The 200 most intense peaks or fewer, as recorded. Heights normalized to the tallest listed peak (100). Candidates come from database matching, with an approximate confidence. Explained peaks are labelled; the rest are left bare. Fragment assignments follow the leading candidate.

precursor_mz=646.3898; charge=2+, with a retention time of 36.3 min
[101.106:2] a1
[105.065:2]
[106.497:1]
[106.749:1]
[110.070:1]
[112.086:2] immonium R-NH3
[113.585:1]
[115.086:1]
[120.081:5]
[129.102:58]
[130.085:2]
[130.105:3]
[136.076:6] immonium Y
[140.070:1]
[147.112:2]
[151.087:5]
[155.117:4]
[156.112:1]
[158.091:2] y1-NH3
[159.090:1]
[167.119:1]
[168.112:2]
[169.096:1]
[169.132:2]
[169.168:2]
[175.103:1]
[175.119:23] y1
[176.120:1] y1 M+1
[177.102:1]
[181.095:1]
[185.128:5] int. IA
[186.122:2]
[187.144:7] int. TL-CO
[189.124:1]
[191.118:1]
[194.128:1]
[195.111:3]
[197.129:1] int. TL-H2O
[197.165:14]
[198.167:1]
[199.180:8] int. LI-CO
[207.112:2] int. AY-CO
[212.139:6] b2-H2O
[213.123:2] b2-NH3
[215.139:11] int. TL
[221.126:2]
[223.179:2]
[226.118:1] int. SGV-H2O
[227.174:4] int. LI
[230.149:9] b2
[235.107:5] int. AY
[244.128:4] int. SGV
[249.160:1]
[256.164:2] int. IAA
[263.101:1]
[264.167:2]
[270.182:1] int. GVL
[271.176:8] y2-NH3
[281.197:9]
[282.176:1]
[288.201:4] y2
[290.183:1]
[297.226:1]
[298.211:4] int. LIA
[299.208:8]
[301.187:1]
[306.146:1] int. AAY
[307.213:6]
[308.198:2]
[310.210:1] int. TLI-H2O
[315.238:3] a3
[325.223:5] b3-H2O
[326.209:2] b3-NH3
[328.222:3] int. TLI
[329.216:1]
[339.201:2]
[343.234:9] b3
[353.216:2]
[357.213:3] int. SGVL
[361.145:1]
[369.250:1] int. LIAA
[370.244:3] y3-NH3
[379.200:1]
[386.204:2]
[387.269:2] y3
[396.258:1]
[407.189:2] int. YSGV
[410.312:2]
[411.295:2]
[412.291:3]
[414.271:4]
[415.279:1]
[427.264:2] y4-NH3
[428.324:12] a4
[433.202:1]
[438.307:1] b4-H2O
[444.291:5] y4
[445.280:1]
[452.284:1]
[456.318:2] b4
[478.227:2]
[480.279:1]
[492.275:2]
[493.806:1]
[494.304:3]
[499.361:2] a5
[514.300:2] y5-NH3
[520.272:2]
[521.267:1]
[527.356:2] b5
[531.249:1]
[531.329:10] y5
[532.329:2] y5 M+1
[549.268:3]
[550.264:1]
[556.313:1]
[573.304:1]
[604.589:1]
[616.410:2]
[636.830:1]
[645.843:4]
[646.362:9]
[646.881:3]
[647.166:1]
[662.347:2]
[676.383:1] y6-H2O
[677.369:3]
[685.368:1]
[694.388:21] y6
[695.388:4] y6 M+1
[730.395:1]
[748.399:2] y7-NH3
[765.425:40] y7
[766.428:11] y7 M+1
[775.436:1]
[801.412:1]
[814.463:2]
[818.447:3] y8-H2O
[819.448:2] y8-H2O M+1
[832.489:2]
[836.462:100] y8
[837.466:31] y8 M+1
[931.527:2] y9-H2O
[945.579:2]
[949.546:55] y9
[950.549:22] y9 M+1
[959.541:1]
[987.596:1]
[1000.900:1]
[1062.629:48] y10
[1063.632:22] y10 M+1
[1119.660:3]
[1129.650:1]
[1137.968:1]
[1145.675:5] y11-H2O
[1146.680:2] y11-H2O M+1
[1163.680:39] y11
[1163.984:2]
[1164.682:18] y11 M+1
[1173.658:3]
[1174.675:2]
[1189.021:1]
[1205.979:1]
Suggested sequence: KTLIAAYSGVLR 0.99
Modifications: none
Monoisotopic mass: 1290.7660 Da
Cleavages seen: 11 of 11
Order taken from the database: none

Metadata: Frag. method: HCD. These are synthetic peptides, not a digest.